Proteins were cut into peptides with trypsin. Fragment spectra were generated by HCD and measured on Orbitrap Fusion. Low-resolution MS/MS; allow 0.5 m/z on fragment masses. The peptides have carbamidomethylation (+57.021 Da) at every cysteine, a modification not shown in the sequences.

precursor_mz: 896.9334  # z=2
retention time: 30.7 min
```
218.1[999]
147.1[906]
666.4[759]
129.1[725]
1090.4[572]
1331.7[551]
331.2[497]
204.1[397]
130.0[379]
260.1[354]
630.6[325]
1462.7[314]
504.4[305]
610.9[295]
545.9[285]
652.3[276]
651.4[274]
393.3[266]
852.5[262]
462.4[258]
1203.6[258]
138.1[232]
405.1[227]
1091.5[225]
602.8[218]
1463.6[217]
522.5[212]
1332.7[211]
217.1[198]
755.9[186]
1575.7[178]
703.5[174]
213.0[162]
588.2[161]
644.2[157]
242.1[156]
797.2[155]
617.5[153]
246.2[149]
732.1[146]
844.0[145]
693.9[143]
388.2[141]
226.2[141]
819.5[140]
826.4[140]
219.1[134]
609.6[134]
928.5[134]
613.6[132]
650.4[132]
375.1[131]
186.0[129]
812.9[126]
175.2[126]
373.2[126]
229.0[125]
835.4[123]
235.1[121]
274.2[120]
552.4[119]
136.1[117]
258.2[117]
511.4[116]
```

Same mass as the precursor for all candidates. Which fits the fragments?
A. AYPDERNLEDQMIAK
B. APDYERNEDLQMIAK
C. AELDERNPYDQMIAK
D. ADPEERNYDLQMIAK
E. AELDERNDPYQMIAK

APDYERNEDLQMIAK, labeled B. The b and y ion matches total 12 for A, 15 for B, 11 for C, 13 for D and 11 for E.

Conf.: 99%
Ions assigned: y1-H2O 129.1, imm Y 136.1, y1 147.1, y2 218.1, y3 331.2, y4 462.4, b9^2 545.9, y10^2 609.6, b11^2 666.4, y6 703.5, b12^2 or b6 732.1, y13^2 812.9, b9 1090.4, b9 M+1 1091.5, b10 1203.6, b11 1331.7, b11 M+1 1332.7, b12 1462.7, b12 M+1 1463.6, b13 1575.7